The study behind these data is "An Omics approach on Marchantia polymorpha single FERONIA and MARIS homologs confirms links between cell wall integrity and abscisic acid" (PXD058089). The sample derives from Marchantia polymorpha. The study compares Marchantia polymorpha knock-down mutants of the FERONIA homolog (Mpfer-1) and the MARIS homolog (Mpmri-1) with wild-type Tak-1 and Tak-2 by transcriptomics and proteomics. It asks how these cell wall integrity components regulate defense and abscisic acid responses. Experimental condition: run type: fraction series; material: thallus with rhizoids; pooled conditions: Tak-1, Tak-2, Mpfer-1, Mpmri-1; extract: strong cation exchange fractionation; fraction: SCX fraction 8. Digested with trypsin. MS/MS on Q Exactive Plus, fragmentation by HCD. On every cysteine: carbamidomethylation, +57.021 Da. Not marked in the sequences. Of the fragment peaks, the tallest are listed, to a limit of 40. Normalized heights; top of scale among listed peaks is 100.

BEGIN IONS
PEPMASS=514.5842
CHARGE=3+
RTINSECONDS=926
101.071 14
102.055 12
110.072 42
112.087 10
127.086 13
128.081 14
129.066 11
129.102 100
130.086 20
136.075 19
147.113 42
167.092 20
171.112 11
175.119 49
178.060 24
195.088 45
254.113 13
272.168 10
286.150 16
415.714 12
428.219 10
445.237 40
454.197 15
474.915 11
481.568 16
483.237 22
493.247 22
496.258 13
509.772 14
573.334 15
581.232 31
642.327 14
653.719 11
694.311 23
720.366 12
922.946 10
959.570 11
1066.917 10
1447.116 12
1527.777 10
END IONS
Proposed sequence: GHDVDGIQM[+15.9949]KPNSK, probability 99%
Error: +0.2 ppm; Explained intensity: 56%; Bond coverage: 8 of 13; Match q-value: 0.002; Protein: Pectate lyase (AXG93_4012s1250, A0A176VJU7); Location: 165-178; Order taken from the database: G1-H2, D3-D5, P11-S13
Peak annotations: 129.10 (y1-18), 195.09 (b2), 110.07 (imm. H), 147.11 (y1), 445.24 (y4), 581.23 (b6), 694.31 (b7), 493.25 (precursor-64^3), 130.09 (y1-17), 167.09 (a2), 573.33 (y5), 101.07 (imm. Q), 509.77 (y9^2), 720.37 (y6), 415.71 (y7-18^2), 428.22 (y4-17)